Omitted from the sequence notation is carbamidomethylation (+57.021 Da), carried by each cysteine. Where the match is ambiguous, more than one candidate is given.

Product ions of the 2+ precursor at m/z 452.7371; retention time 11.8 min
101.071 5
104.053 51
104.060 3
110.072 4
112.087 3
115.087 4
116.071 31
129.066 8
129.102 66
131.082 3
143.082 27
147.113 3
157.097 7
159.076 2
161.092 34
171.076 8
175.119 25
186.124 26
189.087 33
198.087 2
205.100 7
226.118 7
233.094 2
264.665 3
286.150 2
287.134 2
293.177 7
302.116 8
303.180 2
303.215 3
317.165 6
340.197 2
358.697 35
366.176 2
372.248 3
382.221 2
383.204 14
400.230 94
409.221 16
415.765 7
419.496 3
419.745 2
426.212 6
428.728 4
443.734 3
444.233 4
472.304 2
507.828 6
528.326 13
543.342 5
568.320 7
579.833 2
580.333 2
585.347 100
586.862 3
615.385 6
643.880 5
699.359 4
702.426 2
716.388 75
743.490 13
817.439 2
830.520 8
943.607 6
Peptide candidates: {"STMGKPQR": "secure"}
Elemental formula: C36H65N13O12S; Precursor mass error: +0.0 ppm; Explained intensity: 70%; Cleavages seen: 7 of 7; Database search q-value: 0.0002; Observed mass: 903.460 Da; Order not fixed by the main ion series: none
Peak identities:
101.071 5 imm Q
104.053 51 imm M
104.060 3 ?
110.072 4 ?
112.087 3 imm R-NH3
115.087 4 ?
116.071 31 ?
129.066 8 ?
129.102 66 ?
131.082 3 ?
143.082 27 ?
147.113 3 ?
157.097 7 ?
159.076 2 ?
161.092 34 a2
171.076 8 b2-H2O
175.119 25 y1
186.124 26 int GK
189.087 33 b2
198.087 2 ?
205.100 7 int TM-CO
226.118 7 int PQ
233.094 2 int TM
264.665 3 y4++
286.150 2 y2-NH3
287.134 2 ?
293.177 7 y5++
302.116 8 b3-H2O
303.180 2 y2
303.215 3 ?
317.165 6 int MGK
340.197 2 ?
358.697 35 y6++
366.176 2 ?
372.248 3 ?
382.221 2 y3-H2O
383.204 14 y3-NH3
400.230 94 y3
409.221 16 y7++
415.765 7 ?
419.496 3 ?
419.745 2 ?
426.212 6 ?
428.728 4 ?
443.734 3 precursor-H2O++
444.233 4 precursor-H2O++ M+1
472.304 2 ?
507.828 6 ?
528.326 13 y4
543.342 5 ?
568.320 7 y5-NH3
579.833 2 ?
580.333 2 ?
585.347 100 y5
586.862 3 ?
615.385 6 ?
643.880 5 ?
699.359 4 y6-NH3
702.426 2 ?
716.388 75 y6
743.490 13 ?
817.439 2 y7
830.520 8 ?
943.607 6 ?

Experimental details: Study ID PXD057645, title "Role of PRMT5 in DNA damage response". The biological material was derived from Homo sapiens. The protease used was trypsin. Instrument: Orbitrap Exploris 240; fragmentation: HCD.